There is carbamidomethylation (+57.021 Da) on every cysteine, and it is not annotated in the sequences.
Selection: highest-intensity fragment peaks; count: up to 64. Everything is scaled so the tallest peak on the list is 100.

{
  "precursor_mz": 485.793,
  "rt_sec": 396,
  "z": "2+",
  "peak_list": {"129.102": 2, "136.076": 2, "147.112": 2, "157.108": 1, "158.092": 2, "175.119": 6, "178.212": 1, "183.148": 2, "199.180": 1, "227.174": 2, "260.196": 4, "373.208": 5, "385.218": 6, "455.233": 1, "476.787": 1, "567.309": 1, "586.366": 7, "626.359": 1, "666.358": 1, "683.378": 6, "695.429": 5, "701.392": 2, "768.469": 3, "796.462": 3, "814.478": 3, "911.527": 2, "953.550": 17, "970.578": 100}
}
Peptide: RLDLQGIR
Probability: 0.98
Mods: none; Formula: C41H75N15O12; Calculated mass: 969.5720 Da; Matched intensity: 75%; Bonds covered: 6 of 7; Measured neutral mass: 969.571 Da; Order taken from the database: L4-Q5
Peaks accounted for: y1-H2O (157.108); y1-NH3 (158.092); y1 (175.119); b3 (385.218); prec-H2O^2 (476.787); y5 (586.366); b5 (626.359); b6-NH3 (666.358); b6 (683.378); y6 (701.392); a7 (768.469); b7 (796.462); y7 (814.478); prec (970.578)

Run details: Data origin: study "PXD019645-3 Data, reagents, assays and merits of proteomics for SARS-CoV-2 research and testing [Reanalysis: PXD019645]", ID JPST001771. Conditions of this sample: material: cells. The proteins were cleaved with trypsin. The experiment used Orbitrap Fusion Lumos as its mass spectrometer.